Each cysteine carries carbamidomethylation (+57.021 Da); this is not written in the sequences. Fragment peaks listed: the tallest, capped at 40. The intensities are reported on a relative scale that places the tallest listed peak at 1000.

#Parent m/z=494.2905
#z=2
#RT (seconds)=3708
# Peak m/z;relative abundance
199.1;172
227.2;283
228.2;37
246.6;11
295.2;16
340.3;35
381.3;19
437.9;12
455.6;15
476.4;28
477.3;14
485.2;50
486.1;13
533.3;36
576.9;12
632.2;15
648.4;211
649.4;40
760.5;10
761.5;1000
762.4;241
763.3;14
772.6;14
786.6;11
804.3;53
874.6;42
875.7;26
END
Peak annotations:
m/z 476.4: y4
m/z 533.3: y5
m/z 648.4: y6
m/z 761.5: y7
m/z 874.6: y8
m/z 227.2: b2
m/z 340.3: b3
m/z 199.1: a2
m/z 649.4: y6+i
m/z 762.4: y7+i
m/z 875.7: y8+i
Ranking:
1. ILIDGDTLK 99%
Calculated monoisotopic mass: 986.5648 Da; Precursor mass error: +1.7 ppm; Bonds covered: 5 of 8; Taxon: Myxococcus xanthus; Order not fixed by the main ion series: D6-K9

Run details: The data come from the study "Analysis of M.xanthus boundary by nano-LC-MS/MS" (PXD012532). Taxon: Myxococcus xanthus DK 1622. Sample details: strain: DK1622; material: colony cells from interaction zone; medium: CTT agar (1.5%); pairing: wild type with wild type (non-boundary); genotype: wild type. Enzyme used for proteolysis: trypsin. How were the spectra acquired? On LTQ Orbitrap Velos, using CID. Fragment m/z values are accurate only to about 0.5.